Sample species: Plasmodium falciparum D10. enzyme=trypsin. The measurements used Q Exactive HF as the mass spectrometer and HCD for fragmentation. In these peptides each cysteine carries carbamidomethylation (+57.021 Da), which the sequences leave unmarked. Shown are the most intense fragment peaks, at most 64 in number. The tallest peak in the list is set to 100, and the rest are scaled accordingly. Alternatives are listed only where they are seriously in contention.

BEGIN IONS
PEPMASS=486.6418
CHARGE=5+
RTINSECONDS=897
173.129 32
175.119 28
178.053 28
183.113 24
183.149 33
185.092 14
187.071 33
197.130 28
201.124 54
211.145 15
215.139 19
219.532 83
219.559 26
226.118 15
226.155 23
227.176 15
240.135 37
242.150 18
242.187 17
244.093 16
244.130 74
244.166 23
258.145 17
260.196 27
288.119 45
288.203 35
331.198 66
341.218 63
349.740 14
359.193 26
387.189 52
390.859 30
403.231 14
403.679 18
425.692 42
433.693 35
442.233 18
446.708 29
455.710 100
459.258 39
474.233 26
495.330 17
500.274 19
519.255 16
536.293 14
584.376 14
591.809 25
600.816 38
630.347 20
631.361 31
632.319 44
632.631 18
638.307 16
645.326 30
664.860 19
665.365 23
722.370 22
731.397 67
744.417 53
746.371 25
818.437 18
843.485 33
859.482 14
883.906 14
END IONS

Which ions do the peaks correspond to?
260.196 is y2+ | 349.740 is y6++ | 536.293 is y9++ | 600.816 is y10++ | 664.860 is y11++ | 722.370 is y12++ | 201.124 is b2+ | 258.145 is b3+ | 387.189 is b4+ | 500.274 is b5+ | 242.187 is y2-H2O+ | 341.218 is y6-NH3++ | 591.809 is y10-H2O++ | 183.113 is b2-H2O+ | 240.135 is b3-H2O+ | 173.129 is a2+ | 359.193 is a4+ | 288.119 is int. TGE | 665.365 is y11++ iso1

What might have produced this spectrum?
VTGEIENNEDKEDEEGRKPIK
Confidence: confident

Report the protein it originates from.
60S ribosomal protein L5, putative (PF3D7_1424100, Q8ILL3), residues 125 to 145.

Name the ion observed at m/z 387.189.
You are looking at b4+ at m/z 387.189, which corresponds to the first 4 residues (VTGE), charge 1+.

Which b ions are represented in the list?
b2, b3, b4 and b5.